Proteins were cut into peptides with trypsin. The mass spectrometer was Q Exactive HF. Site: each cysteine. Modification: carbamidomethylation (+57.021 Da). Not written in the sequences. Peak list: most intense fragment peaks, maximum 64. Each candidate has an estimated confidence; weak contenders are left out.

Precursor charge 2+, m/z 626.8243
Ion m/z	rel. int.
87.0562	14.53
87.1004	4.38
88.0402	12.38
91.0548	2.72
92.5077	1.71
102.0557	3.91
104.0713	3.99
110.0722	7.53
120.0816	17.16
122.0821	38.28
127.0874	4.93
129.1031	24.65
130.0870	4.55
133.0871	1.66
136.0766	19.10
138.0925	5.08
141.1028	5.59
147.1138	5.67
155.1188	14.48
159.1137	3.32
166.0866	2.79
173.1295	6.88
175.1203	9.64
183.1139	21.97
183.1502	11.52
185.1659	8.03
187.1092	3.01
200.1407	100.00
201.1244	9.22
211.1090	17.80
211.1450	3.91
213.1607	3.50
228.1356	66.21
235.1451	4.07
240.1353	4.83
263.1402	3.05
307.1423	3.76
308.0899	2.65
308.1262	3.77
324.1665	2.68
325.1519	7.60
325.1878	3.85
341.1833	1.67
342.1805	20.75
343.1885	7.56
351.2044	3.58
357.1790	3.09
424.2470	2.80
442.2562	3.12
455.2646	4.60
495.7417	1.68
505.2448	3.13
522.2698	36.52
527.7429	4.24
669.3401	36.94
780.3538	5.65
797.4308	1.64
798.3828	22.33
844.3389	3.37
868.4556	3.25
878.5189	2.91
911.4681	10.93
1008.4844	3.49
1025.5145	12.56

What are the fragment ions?
y1 = 175.1203, y4 = 522.2698, y5 = 669.3401, y6 = 798.3828, y7 = 911.4681, y8 = 1025.5145, b2 = 228.1356, b3 = 342.1805, b4 = 455.2646, y4-NH3 = 505.2448, y8-NH3 = 1008.4844, b2-NH3 = 211.1090, b3-H2O = 324.1665, b3-NH3 = 325.1519, a1 = 87.0562, a2 = 200.1407, internal-NLE = 357.1790, imm E = 102.0557, imm F = 120.0816, imm Y = 136.0766

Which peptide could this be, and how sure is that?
{"NLNLEFPSYR": "99%"}